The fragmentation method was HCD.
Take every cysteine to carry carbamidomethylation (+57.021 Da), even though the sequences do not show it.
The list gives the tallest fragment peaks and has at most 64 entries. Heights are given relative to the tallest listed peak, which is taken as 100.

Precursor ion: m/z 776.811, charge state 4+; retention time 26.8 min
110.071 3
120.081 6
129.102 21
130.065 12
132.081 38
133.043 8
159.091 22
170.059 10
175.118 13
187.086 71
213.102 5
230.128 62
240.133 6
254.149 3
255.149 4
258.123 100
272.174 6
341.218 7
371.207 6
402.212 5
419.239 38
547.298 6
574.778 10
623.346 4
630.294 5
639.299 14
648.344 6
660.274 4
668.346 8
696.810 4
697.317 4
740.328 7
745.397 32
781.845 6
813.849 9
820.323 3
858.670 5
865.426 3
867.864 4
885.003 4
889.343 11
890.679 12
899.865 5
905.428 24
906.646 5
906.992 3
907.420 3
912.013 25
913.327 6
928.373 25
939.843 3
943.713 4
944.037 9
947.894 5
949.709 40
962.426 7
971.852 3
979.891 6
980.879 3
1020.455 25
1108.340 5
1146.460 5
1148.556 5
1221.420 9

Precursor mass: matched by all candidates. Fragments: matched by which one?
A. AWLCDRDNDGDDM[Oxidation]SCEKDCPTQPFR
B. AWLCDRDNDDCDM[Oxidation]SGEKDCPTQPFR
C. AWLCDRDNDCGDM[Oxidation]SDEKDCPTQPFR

C (AWLCDRDNDCGDM[Oxidation]SDEKDCPTQPFR).

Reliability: 99%
Peak labels:
imm(F): 120.08
imm(C(cam)): 133.04
imm(W): 159.09
y1: 175.12
a2: 230.13
b2: 258.12
b3: 371.21
y3-NH3: 402.21
y3: 419.24
y4: 547.30
y9++: 574.78
y10-H2O++: 630.29
y10++: 639.30
y5: 648.34
y11++: 696.81
y11++ 13C: 697.32
y12++: 740.33
y6: 745.40
y13-CH4SO++: 781.85
y13++: 813.85
y20+++: 820.32
y21+++: 858.67
y15++: 899.87
y7: 905.43
y22+++: 912.01
y23+++: 949.71
y16++: 979.89
y8: 1020.46
b9: 1146.46
y9: 1148.56